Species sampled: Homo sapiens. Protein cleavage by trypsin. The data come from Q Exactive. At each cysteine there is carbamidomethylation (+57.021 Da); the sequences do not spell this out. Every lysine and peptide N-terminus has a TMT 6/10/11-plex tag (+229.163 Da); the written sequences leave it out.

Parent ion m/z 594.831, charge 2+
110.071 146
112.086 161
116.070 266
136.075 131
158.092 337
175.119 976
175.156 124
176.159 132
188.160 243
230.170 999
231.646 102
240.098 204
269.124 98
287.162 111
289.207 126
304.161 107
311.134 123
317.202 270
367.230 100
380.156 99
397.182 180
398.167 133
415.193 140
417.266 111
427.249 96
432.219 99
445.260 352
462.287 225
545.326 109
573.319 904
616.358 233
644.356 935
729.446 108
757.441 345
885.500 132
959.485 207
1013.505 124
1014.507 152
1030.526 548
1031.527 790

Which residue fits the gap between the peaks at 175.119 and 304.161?
Measured gap 129.042 versus residue mass 129.043: a match to glutamate (E).

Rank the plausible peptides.
#1 SQQALQER (0.99)

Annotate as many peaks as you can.
y1 = 175.119; y2 = 304.161; y3 = 432.219; b1 = 317.202; b2 = 445.260; b3 = 573.319; b4 = 644.356; b5 = 757.441; b6 = 885.500; y1-NH3 = 158.092; y3-NH3 = 415.193; b2-H2O = 427.249; a1 = 289.207; a2 = 417.266; a3 = 545.326; a4 = 616.358; a5 = 729.446; imm R-NH3 = 112.086; intact tag = 230.170

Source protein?
Sperm-associated antigen 5 (SPAG5, Q96R06), residues 673 to 680.

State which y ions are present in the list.
y1, y2 and y3.

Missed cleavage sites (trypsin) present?
No, none.

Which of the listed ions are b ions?
b1, b2, b3, b4, b5 and b6.